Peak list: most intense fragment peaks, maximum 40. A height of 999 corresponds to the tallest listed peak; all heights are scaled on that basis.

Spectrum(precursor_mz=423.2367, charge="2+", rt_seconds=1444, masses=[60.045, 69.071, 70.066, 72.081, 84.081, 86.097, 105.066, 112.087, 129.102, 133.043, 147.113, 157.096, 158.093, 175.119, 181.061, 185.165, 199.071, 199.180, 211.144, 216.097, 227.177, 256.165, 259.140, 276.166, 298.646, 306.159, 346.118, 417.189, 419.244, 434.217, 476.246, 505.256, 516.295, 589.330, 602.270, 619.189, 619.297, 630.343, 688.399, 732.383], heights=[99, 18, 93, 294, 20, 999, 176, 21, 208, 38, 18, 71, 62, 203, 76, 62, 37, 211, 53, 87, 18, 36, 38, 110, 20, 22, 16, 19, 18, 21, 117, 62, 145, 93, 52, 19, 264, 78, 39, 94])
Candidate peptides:
* LLNAC(cam)VR, very strong
Modifications: carbamidomethylation on C5 | Formula: C35H64N12O10S | Theoretical neutral mass: 844.4589 Da | Neutral mass: 844.459 Da
Assigned peaks:
mz,ion
175.119,y(1)
434.217,y(3)
505.256,y(4)
619.297,y(5)
732.383,y(6)
227.177,b(2)
158.093,y(1)-NH3
417.189,y(3)-NH3
602.270,y(5)-NH3
199.180,a(2)
346.118,internal NAC(cam)
72.081,immonium V
86.097,immonium L/I
112.087,immonium R-NH3
133.043,immonium C(cam)

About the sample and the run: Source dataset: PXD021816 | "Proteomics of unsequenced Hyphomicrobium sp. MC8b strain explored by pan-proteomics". The biological source of the sample is Hyphomicrobium sp. MC8b. Recorded for this sample: strain: MC8b; material: cells; medium: mineral minimal medium; time: exponential phase; genome: PRJEB40967. Protease for the digest: trypsin. Measured on Q Exactive HF.